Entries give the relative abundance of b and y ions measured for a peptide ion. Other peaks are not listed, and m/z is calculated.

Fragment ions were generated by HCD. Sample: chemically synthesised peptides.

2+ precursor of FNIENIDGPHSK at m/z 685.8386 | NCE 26
147.1128 [4] [y1], 234.1448 [11] [y2]
262.1186 [100] [b2], 371.2037 [3] [y3]
375.2027 [17] [b3], 468.2565 [7] [y4]
498.7409 [1] [y9++], 504.2453 [11] [b4]
525.2780 [38] [y5], 555.2829 [26] [y10++]
612.3044 [17] [y11++], 618.2882 [11] [b5]
640.3049 [38] [y6], 731.3723 [8] [b6]
753.3890 [15] [y7], 846.3992 [7] [b7]
867.4319 [47] [y8], 996.4745 [64] [y9]
1109.5586 [39] [y10], 1137.5323 [6] [b10]
1223.6014 [3] [y11], 1224.5643 [3] [b11]

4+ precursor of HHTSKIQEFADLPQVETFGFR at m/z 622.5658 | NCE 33
175.1190 [23] [y1], 263.6423 [4] [y4++]
275.1251 [31] [b2], 322.1874 [4] [y2]
379.2088 [30] [y3], 463.2048 [4] [b4]
481.2462 [7] [b8++], 502.2563 [2] [b13+++]
526.2772 [32] [y4], 540.7773 [16] [y9++]
554.7803 [5] [b9++], 590.2989 [15] [b10++]
591.2997 [9] [b5], 627.3250 [79] [y5]
647.8124 [93] [b11++], 654.8328 [3] [y11++]
690.3513 [27] [y12++], 704.3544 [98] [b12++]
752.8808 [4] [b13++], 756.3675 [100] [y6]
816.9101 [16] [b14++], 832.4424 [6] [b7]
855.4359 [77] [y7], 866.4443 [4] [b15++]
983.4945 [18] [y8], 1080.5472 [4] [y9]
1294.6174 [4] [b11], 1407.7015 [8] [b12]

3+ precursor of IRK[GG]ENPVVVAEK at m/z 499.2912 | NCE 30
147.1128 [9] [y1], 273.1683 [1] [y5++]
276.1554 [8] [y2], 321.1901 [5] [b4++]
347.1925 [24] [y3], 371.2289 [46] [y7++]
378.2116 [12] [b5++], 426.7379 [25] [b6++]
428.2504 [2] [y8++], 446.2609 [27] [y4]
476.2722 [14] [b7++], 512.3303 [2] [b3]
525.8063 [4] [b8++], 545.3293 [100] [y5]
575.3406 [1] [b9++], 641.3729 [12] [b4]
644.3978 [17] [y6], 691.8912 [6] [y11++]
741.4505 [30] [y7], 755.4158 [48] [b5]
855.4935 [3] [y8], 951.5370 [2] [b7]

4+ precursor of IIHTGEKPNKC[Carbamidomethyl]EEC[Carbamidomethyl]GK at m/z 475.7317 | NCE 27
147.1128 [2] [y1], 204.1343 [3] [y2]
227.1754 [7] [b2], 364.1649 [3] [y3]
364.2343 [5] [b3], 374.4953 [7] [y9+++]
391.6440 [1] [y6++], 469.9065 [2] [b12+++]
479.2150 [4] [y12+++], 493.2075 [3] [y4]
512.7130 [2] [y8++], 512.8975 [16] [y13+++]
558.5839 [100] [y14+++], 561.2393 [18] [y9++]
566.2642 [1] [b14+++], 596.2786 [30] [y15+++]
622.2501 [2] [y5], 625.2868 [2] [y10++]
651.3461 [4] [b6], 718.3188 [8] [y12++]
768.8427 [16] [y13++], 779.4410 [1] [b7]
782.2808 [4] [y6], 910.3757 [1] [y7]

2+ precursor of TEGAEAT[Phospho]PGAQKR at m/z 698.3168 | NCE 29
175.1190 [10] [y1], 231.0975 [14] [b2]
288.1190 [14] [b3], 359.1561 [10] [b4]
488.1987 [10] [b5], 583.2717 [38] [y11++]
647.7930 [5] [y12++], 656.3839 [100] [y6]
837.3978 [8] [y7], 908.4349 [19] [y8]
1037.4775 [6] [y9], 1165.5361 [11] [y11]

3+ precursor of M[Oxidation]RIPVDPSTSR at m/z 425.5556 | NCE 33
175.1190 [14] [y1], 209.1176 [2] [b3++]
257.6440 [3] [b4++], 262.1510 [5] [y2]
274.1454 [26] [y5++], 304.1438 [19] [b2]
331.6588 [1] [y6++], 363.1987 [17] [y3]
417.2278 [88] [b3], 450.2307 [53] [y4]
547.2834 [100] [y5], 613.3490 [11] [b5]
662.3104 [10] [y6], 728.3760 [14] [b6]

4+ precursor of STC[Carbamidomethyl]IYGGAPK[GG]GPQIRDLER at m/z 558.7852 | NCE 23
175.1190 [2] [y1], 189.0870 [25] [b2]
349.1176 [6] [b3], 462.2017 [3] [b4]
474.9319 [100] [y11+++], 498.6110 [9] [y12+++]
513.7881 [3] [y8++], 517.6181 [2] [y13+++]
532.2725 [3] [y4], 536.6252 [11] [y14+++]
542.2989 [13] [y9++], 590.9797 [34] [y15+++]
628.6744 [29] [y16+++], 663.3679 [7] [y10++]
682.0179 [99] [y17+++], 711.8942 [48] [y11++]
715.7005 [4] [y18+++], 739.3079 [5] [b7]
775.9235 [9] [y13++], 804.4343 [33] [y14++]
810.3451 [4] [b8], 885.9659 [48] [y15++]
942.5079 [3] [y16++]

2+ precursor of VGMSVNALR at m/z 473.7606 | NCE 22
157.0972 [22] [b2], 175.1190 [7] [y1]
288.1376 [14] [b3], 288.2030 [6] [y2]
330.1954 [2] [y6++], 359.2401 [7] [y3]
375.1697 [10] [b4], 395.7156 [57] [y7++]
424.2263 [7] [y8++], 473.2831 [58] [y4]
572.3515 [36] [y5], 588.2810 [1] [b6]
659.3835 [100] [y6], 772.4022 [2] [b8]
790.4240 [32] [y7], 847.4454 [74] [y8]

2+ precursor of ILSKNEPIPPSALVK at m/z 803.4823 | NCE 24
147.1128 [11] [y1], 556.3453 [11] [b5]
646.8823 [22] [y12++], 685.3879 [44] [b6]
690.3983 [67] [y13++], 711.4399 [100] [y7]
895.5247 [56] [b8], 921.5768 [78] [y9]
1050.6194 [11] [y10], 1164.6624 [33] [y11]